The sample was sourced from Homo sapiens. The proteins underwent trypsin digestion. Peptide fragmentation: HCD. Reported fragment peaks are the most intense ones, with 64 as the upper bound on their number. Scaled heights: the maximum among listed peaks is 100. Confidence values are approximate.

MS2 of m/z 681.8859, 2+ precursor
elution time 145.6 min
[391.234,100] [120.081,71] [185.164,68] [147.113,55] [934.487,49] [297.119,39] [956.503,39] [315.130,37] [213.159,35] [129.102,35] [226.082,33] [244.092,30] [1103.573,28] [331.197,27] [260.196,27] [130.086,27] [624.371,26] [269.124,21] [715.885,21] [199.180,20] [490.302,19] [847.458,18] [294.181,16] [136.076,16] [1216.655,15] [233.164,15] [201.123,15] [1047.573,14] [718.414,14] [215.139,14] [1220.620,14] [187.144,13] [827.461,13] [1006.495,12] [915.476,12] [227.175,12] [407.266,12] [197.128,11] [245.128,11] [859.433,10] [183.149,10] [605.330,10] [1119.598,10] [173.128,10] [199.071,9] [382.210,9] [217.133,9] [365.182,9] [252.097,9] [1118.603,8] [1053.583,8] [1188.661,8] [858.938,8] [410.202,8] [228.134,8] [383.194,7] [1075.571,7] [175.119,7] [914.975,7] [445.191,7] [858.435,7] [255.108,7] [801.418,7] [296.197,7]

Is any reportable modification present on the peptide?
No, none to report.

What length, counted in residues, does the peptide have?
Number of residues: 11.

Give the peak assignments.
imm. F at 120.081, y1-H2O at 129.102, y1-NH3 at 130.086, y1 at 147.113, b2-NH3 at 255.108, y2 at 260.196, y3 at 407.266, y10(2+) at 624.371, b7 at 827.461, b8 at 956.503, a9 at 1075.571, b9 at 1103.573, a10 at 1188.661, b10 at 1216.655

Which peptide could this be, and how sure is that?
  DRLVTLEEFLK - 99%

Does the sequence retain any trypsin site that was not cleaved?
1 in total, after R2.

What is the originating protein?
Nucleobindin-2 (NUCB2, P80303), residues 310 to 320.

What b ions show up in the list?
b7, b8, b9 and b10.